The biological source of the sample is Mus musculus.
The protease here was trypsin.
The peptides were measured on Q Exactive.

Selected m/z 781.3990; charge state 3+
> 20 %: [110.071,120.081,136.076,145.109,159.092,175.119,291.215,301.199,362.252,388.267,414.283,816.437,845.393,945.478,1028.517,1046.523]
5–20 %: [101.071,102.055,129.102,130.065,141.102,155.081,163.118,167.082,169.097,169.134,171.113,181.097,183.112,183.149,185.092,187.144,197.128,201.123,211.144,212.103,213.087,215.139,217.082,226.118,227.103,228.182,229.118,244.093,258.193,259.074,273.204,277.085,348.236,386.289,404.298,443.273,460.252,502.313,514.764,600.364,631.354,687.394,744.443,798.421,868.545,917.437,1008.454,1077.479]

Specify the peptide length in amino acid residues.
Length: 17 residues.

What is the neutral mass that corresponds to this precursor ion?
From (m/z − 1.00728) × 3 we get 2341.175 Da.

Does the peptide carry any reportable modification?
Yes. On the peptide: an iTRAQ 4-plex tag on the N-terminus, oxidation on M10 and an iTRAQ 4-plex tag on K17.

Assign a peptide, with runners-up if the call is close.
[+144.1021]-GVIWSEETLM[+15.9949]EYLENPK[+144.1021]
How sure: 0.99

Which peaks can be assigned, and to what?
102.055 = immonium E, 136.076 = immonium Y, 145.109 = cleaved tag, 159.092 = immonium W, 187.144 = internal TL-CO, 197.128 = internal TL-H2O, 212.103 = internal NP, 215.139 = internal TL, 217.082 = internal SE, 244.093 = internal EN, 259.074 = internal M[+15.9949]E-H2O, 273.204 = a_2, 277.085 = internal M[+15.9949]E, 291.215 = y_1, 301.199 = b_2, 386.289 = a_3, 388.267 = y_2, 414.283 = b_3, 502.313 = y_3, 600.364 = b_4, 631.354 = y_4, 687.394 = b_5, 744.443 = y_5, 798.421 = b_6-H2O, 816.437 = b_6, 945.478 = b_7, 1028.517 = b_8-H2O, 1046.523 = b_8